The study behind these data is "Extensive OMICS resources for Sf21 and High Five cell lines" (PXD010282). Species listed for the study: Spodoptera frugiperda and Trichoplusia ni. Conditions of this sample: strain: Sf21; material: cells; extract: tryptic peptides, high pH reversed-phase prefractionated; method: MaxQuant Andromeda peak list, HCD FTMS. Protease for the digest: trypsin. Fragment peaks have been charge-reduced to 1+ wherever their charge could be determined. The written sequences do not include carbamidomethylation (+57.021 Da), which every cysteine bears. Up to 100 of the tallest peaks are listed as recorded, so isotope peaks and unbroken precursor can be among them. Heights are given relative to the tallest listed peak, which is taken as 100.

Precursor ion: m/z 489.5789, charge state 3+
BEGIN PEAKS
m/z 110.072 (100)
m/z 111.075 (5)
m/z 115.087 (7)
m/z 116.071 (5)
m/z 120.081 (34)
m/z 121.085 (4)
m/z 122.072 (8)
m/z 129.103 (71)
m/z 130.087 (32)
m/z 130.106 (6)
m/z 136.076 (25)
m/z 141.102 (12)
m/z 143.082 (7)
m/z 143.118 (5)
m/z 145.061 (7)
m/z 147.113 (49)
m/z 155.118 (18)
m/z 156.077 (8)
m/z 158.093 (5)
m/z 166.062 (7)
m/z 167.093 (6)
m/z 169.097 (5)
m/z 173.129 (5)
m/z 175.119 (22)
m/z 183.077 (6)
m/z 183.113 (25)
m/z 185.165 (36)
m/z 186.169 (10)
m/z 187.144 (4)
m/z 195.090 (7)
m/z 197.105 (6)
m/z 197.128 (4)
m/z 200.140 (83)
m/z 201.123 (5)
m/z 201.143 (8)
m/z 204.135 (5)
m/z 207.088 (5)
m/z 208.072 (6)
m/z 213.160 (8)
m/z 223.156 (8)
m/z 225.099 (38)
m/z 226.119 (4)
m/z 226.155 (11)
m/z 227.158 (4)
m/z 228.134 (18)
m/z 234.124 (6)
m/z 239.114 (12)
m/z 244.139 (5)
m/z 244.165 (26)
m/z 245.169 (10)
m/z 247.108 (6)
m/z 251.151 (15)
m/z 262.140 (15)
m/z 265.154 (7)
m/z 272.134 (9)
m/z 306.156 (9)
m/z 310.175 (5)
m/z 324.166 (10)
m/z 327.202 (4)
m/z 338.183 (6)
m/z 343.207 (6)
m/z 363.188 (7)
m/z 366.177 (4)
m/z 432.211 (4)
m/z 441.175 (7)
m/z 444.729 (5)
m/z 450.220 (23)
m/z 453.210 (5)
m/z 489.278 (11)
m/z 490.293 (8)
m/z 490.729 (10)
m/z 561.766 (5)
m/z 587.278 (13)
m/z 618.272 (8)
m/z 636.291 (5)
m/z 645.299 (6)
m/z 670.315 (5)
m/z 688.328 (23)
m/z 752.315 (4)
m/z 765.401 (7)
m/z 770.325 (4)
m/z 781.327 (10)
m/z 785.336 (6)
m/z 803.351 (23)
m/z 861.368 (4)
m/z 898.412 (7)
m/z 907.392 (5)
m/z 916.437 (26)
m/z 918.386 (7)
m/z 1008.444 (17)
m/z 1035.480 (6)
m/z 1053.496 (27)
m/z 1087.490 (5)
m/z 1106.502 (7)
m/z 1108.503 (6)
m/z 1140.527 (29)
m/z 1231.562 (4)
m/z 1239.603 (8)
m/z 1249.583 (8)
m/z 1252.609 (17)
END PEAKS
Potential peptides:
* NLVSHLDTHSTDK 0.99
Modified residues: none
Formula: C61H99N19O23
Theoretical neutral mass: 1465.7161 Da
Mass error: -0.9 ppm
Intensity explained: 60%
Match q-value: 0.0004
Precursor neutral mass: 1465.715 Da
Identified fragments: 110.072 imm(H), 200.140 a2, 129.103 y1-H2O, 147.113 y1, 225.099 int SH, 185.165 int LV-CO, 130.087 y1-NH3, 1140.527 y10, 1053.496 y9, 916.437 y8, 450.220 y4, 688.328 y6, 803.351 y7, 228.134 b2, 251.151 int HL, 262.140 y2, 587.278 y5, 239.114 int TH, 186.169 int LV-CO+i, 324.166 int VSH, 306.156 int VSH-H2O, 213.160 int LV, 1239.603 y11, 201.143 a2+i, 223.156 int HL-CO, 363.188 y3, 441.175 int DTHS, 197.105 int SH-CO, 338.183 int SHL, 1035.480 y9-H2O, 785.336 y7-H2O, 130.106 y1-H2O+i, 111.075 imm(H)+i, 453.210 int SHLD, 207.088 int SH-H2O, 670.315 y6-H2O, 310.175 b3-NH3, 561.766 y10-H2O^2, 432.211 y4-H2O, 366.177 int HLD, 327.202 b3